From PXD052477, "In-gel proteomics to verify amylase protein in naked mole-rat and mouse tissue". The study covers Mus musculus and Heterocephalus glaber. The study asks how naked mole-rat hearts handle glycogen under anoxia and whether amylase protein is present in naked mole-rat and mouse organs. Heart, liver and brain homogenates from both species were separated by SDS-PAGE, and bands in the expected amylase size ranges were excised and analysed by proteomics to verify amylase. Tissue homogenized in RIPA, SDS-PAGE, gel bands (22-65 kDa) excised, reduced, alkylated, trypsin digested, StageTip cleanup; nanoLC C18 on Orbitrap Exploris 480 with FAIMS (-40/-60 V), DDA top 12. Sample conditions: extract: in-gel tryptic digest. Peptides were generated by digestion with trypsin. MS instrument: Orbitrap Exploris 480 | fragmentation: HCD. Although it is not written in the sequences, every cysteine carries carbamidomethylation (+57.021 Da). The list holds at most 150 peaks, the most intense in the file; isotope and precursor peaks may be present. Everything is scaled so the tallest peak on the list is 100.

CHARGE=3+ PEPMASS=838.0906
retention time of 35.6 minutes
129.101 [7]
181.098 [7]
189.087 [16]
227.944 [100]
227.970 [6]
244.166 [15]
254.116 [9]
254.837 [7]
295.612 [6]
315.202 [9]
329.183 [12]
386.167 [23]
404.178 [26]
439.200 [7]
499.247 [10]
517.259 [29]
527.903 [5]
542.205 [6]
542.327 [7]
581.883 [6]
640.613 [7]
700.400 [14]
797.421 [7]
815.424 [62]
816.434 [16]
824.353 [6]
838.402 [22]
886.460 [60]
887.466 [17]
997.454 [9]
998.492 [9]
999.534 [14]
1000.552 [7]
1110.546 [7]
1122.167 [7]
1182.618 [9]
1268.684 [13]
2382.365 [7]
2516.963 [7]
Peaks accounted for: y2 244.166 | y3 315.202 | y5 542.327 | y7 700.400 | y8 815.424 | y9 886.460 | y10 999.534 | y13 1268.684 | y21²⁺ 998.492 | b2 189.087 | b4 404.178 | b5 517.259 | y1-H2O 129.101 | y8-H2O 797.421 | y23-NH3²⁺ 1110.546 | b4-H2O 386.167 | b5-H2O 499.247 | int. SQI 329.183 | y8 iso1 816.434 | y9 iso1 887.466
Peptide candidates:
* STSQIPNASSPSSPTALAN[Deamidated]GTVQAPK 0.90
Chemical formula: C105H174N30O41
Monoisotopic mass: 2511.2453 Da
Error: +1.9 ppm
Intensity explained: 61%
Backbone bonds with an ion: 11 of 25
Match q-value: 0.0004
Organism: Mus musculus
Order taken from the database: S1-T2, S3-Q4, P6-S13, P14-A16, G20-T21, V22-Q23, P25-K26